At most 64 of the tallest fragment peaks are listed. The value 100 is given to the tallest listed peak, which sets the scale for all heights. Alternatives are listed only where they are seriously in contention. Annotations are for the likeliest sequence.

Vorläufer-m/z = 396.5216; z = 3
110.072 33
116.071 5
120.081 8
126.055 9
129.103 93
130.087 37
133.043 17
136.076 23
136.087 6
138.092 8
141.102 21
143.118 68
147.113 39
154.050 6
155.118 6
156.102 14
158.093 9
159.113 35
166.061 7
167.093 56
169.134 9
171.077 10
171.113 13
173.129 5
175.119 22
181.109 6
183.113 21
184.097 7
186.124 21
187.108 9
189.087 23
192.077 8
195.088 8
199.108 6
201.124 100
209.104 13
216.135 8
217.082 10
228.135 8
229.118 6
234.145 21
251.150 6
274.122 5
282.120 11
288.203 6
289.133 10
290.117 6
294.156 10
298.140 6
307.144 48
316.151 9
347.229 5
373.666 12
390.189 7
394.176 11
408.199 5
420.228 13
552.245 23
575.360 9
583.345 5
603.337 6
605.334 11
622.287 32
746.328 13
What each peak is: 147.113 = y1, 307.144 = y2, 394.176 = y3, 552.245 = y5, 746.328 = y6, 373.666 = y6++, 229.118 = b2, 129.103 = y1-H2O, 130.087 = y1-NH3, 289.133 = y2-H2O, 290.117 = y2-NH3, 201.124 = a2, 408.199 = int. NVH(cam), 110.072 = H immonium, 133.043 = C(cam) immonium
First choice: DLNVH(cam)SASC(cam)K, probability 90%
Formula: C47H78N16O18S
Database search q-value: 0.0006
Protein: Chitinase-like protein 4 (Chil4, Q91Z98)
Position in protein: 386-395
Species: Mus musculus
Precursor neutral mass: 1186.543 Da
Residues whose order the peaks leave open: D1-L2, N3-V4, S6-A7

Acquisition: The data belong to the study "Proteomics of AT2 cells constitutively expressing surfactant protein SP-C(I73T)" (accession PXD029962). The sample is from Mus musculus. Sample conditions: strain: C57BL/6J; material: isolated lung alveolar type 2 cells; genotype: wild type (WT/CreERT). Proteins were subjected to digestion with trypsin. Acquisition: HCD on Q Exactive HF.